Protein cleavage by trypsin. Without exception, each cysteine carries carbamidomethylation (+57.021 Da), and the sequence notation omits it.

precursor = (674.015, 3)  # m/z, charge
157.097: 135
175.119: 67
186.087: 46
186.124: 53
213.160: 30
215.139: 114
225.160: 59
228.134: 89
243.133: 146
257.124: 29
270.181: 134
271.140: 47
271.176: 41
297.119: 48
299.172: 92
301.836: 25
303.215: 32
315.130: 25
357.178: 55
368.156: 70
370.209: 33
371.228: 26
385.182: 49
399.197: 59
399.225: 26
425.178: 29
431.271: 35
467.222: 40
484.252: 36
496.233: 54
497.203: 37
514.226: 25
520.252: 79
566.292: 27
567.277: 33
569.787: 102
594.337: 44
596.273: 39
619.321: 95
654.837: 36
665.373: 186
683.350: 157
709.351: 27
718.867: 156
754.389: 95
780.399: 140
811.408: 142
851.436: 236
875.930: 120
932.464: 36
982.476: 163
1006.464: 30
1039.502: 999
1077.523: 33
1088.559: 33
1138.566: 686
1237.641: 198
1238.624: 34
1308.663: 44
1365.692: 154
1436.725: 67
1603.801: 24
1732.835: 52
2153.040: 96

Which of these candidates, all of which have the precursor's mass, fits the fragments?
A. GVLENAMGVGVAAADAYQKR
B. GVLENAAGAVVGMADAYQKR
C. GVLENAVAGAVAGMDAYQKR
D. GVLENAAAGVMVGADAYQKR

B, GVLENAAGAVVGMADAYQKR. Number of matched b and y ions: 16 for A, 27 for B, 19 for C and 22 for D.

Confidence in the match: very strong
Labelled peaks: {"157.097": "b2", "175.119": "y1", "186.087": "NA internal", "213.160": "VL internal", "215.139": "LE-CO internal", "228.134": "GAV internal", "243.133": "LE internal", "257.124": "NAA internal", "270.181": "b3", "271.140": "AAGA internal", "297.119": "ENA-H2O internal", "299.172": "AGAV internal", "303.215": "y2", "315.130": "ENA internal", "357.178": "LEN internal", "371.228": "a4", "399.225": "b4", "431.271": "y3", "520.252": "y9 2+", "566.292": "b6-H2O", "567.277": "b6-NH3", "569.787": "y10 2+", "594.337": "y4", "619.321": "y11 2+", "654.837": "y12 2+", "665.373": "y5", "683.350": "y13 2+", "718.867": "y14 2+", "754.389": "y15 2+", "780.399": "y6", "811.408": "y16 2+", "851.436": "y7", "875.930": "y17 2+", "932.464": "y18 2+", "982.476": "y8", "1039.502": "y9", "1138.566": "y10", "1237.641": "y11", "1308.663": "y12", "1365.692": "y13", "1436.725": "y14", "1603.801": "y16-H2O", "1732.835": "y17-H2O"}